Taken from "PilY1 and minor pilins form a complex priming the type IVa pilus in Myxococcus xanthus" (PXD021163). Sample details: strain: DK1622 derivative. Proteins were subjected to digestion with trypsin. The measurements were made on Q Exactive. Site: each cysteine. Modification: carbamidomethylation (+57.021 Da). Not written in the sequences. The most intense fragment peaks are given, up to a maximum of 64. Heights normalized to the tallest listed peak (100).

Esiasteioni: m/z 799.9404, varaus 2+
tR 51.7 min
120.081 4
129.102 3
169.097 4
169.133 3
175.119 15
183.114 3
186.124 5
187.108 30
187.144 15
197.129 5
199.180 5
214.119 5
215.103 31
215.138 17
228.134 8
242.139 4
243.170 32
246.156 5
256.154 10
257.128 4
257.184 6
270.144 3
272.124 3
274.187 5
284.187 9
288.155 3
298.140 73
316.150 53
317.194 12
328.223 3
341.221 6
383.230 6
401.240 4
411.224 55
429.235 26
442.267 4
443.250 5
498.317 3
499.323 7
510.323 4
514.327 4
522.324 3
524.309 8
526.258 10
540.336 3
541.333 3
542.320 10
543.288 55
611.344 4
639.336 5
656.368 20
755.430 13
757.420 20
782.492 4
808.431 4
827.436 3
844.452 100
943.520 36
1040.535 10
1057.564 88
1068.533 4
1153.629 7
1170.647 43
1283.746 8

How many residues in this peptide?
15 residues long.

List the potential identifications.
- DVTLLNVSTLPEAAR	99%

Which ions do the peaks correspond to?
- 175.119: y1
- 246.156: y2
- 317.194: y3
- 543.288: y5
- 757.420: y7
- 844.452: y8
- 1057.564: y10
- 1170.647: y11
- 215.103: b2
- 316.150: b3
- 429.235: b4
- 542.320: b5
- 755.430: b7
- 526.258: y5-NH3
- 1040.535: y10-NH3
- 298.140: b3-H2O
- 411.224: b4-H2O
- 524.309: b5-H2O
- 639.336: b6-NH3
- 187.108: a2
- 288.155: a3
- 401.240: a4
- 514.327: a5
- 186.124: internal NV-CO
- 187.144: internal TL-CO
- 197.129: internal TL-H2O
- 214.119: internal NV
- 215.138: internal TL
- 228.134: internal LN
- 272.124: internal EAA
- 328.223: internal TLL
- 341.221: internal LLN
- 442.267: internal TLLN